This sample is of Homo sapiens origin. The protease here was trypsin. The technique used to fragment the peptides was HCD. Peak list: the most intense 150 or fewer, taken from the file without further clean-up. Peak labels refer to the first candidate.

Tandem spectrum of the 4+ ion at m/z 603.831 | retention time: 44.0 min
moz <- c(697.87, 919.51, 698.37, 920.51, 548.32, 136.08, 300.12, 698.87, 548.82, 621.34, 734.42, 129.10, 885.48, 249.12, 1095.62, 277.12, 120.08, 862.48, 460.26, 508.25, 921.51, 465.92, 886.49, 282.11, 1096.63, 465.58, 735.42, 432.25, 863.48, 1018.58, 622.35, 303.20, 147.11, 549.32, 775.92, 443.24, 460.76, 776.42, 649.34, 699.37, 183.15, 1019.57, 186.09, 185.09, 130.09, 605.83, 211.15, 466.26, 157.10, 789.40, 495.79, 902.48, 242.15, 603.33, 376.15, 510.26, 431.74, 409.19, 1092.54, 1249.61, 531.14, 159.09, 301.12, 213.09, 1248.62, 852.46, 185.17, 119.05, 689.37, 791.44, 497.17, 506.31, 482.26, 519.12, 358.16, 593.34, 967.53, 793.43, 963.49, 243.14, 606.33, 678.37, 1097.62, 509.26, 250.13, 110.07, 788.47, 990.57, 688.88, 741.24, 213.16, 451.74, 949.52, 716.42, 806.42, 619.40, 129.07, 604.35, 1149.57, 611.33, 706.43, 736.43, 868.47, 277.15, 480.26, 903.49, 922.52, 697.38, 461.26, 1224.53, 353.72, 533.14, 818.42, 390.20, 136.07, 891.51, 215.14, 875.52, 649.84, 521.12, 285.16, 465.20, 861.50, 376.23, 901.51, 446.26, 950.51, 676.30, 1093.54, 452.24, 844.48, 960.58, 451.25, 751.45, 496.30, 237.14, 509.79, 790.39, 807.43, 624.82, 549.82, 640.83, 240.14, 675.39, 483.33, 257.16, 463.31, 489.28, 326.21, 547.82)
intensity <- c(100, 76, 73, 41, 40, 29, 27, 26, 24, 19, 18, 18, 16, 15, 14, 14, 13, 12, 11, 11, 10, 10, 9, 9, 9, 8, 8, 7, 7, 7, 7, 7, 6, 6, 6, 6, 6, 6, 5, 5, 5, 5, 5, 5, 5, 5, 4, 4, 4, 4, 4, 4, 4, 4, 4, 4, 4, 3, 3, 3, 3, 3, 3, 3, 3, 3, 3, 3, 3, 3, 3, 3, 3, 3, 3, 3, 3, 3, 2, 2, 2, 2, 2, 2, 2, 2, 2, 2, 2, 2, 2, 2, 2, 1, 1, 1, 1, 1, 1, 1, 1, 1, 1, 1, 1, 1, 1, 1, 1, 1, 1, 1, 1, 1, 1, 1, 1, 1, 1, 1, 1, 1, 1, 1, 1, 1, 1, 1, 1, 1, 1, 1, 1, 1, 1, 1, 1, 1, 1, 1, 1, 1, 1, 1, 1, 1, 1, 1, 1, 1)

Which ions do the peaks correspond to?
y13++ (697.87), b9 (919.51), y13++ M+1 (698.37), b9 M+1 (920.51), y10++ (548.32), internal-PSD (300.12), y13++ M+2 (698.87), y10++ M+1 (548.82), b6 (621.34), b7 (734.42), y1-H2O (129.10), y8 (885.48), y10 (1095.62), b8 (862.48), b9++ (460.26), b5 (508.25), b9 M+2 (921.51), y13+++ M+1 (465.92), y8 M+1 (886.49), internal-PSD-H2O (282.11), y10 M+1 (1096.63), y13+++ (465.58), b7 M+1 (735.42), y4 (432.25), b8 M+1 (863.48), b10 (1018.58), b6 M+1 (622.35), y3 (303.20), y1 (147.11), y10++ M+2 (549.32), y15++ (775.92), y8++ (443.24), b9++ M+1 (460.76), y15++ M+1 (776.42), y12++ (649.34), y13++ M+3 (699.37), internal-PL-CO (183.15), internal-PS (185.09), y1-NH3 (130.09), y11++ (605.83), internal-PL (211.15), y13+++ M+2 (466.26), internal-GV (157.10), b9-NH3 (902.48), internal-LQ (242.15), internal-PSDPL (510.26), b8++ (431.74), b4 (409.19), internal-PSD M+1 (301.12), internal-DP (213.09), internal-VL-CO (185.17), a6 (593.34), y11++ M+1 (606.33), b5 M+1 (509.26), H immonium (110.07), internal-VL (213.16), b9-NH3++ (451.74), b7-H2O (716.42), a7 (706.43), b7 M+2 (736.43), a5 (480.26), b9-NH3 M+1 (903.49), b9 M+3 (922.52), b9++ M+2 (461.26), a9 (891.51), y12++ M+1 (649.84), internal-QGV (285.16), b9-NH3++ M+1 (452.24), b9-H2O++ (451.25), internal-VH (237.14), b10++ (509.79), y10++ M+3 (549.82), y12-NH3++ (640.83), internal-HVLL (463.31)

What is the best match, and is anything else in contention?
DGVHVLLQGVPSDPLPARQ(+0.98)EGVK (very strong, 99%)